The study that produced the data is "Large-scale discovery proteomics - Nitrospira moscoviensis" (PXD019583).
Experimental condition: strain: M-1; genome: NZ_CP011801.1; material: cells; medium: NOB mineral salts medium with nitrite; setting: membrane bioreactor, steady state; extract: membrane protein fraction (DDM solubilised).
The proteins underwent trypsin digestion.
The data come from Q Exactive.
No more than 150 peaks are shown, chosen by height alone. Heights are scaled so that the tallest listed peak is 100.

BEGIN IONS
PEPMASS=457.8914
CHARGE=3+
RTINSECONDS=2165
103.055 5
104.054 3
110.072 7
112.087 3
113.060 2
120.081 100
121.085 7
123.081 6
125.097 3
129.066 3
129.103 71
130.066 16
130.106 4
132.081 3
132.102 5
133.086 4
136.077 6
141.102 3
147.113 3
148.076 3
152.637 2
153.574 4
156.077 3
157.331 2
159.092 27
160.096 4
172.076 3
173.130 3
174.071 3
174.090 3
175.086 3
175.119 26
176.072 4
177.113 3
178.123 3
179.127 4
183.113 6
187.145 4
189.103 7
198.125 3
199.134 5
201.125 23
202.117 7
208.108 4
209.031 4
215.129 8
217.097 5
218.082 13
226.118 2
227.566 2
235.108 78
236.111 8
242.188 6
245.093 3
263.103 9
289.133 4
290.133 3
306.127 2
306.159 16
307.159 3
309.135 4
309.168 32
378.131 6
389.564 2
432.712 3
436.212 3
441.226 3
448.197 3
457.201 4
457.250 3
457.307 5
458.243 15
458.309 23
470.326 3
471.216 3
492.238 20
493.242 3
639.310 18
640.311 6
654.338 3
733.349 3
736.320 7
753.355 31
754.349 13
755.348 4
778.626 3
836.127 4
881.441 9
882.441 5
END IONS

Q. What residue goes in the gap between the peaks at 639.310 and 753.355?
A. A residue mass of 114.043, that of asparagine (N), matches the observed gap of 114.045.

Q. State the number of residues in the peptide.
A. Residues: 10.

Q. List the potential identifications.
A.
  N(+0.98)FDLKNFWMR - near certain

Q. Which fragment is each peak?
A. immonium F 120.081, a2 235.108, y5 753.355, immonium W 159.092, y1 175.119, y3 492.238, y4 639.310, y2 306.159, y6 881.441, b2 263.103, a2 13C 236.111, y5-NH3 736.320, immonium F 13C 121.085, b3 378.131, y4 13C 640.311, internal-LK 242.188, y6 13C 882.441, immonium W 13C 160.096, y2-NH3 289.133, internal-NFW 448.197, y3 13C 493.242, y6 2+ 441.226, b2-H2O 245.093, y6-NH3 2+ 432.712, y2 13C 307.159, b6 733.349, immonium M 104.054, immonium R-NH3 112.087

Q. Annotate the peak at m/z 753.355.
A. m/z 753.355 is assigned as y5, that is, the last 5 residues (NFWMR), charge 1+.

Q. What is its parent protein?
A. Alginate export domain-containing protein (NITMOv2_4425, A0A0K2GIM6), residues 71 to 80.

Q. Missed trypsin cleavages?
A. 1, located after K5.